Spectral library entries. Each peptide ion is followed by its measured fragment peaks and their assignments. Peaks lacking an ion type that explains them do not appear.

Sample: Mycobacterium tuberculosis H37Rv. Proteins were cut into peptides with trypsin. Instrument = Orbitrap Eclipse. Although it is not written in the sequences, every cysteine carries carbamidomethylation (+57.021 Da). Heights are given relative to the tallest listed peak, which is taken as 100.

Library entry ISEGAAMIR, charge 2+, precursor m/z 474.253
173.13 22 a2
175.12 37 y1
183.11 7 b2-H2O
201.12 33 b2
271.18 6 y2-NH3
288.20 7 y2
419.24 9 y3
490.28 14 y4
561.32 8 y5
618.34 54 y6
747.39 54 y7
816.40 10 y8-H2O
834.41 100 y8
Confidence: secure

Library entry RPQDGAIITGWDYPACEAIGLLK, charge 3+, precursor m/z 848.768
129.10 35 y1-H2O
136.08 85 immonium Y
147.11 26 y1
159.09 62 immonium W
187.14 27 y3++
242.15 32 int. GAI
430.31 37 y4
460.19 43 int. TGWD
497.25 39 b4
529.21 47 int. PACEA
536.30 40 y10++
543.39 27 y5
625.31 39 b6
710.40 24 a7
738.40 97 b7
823.49 28 a8
851.48 75 b8
952.53 38 b9
974.54 36 y9
1009.56 62 b10
1071.60 100 y10
1234.66 39 y11
1310.68 95 b12
Confidence: secure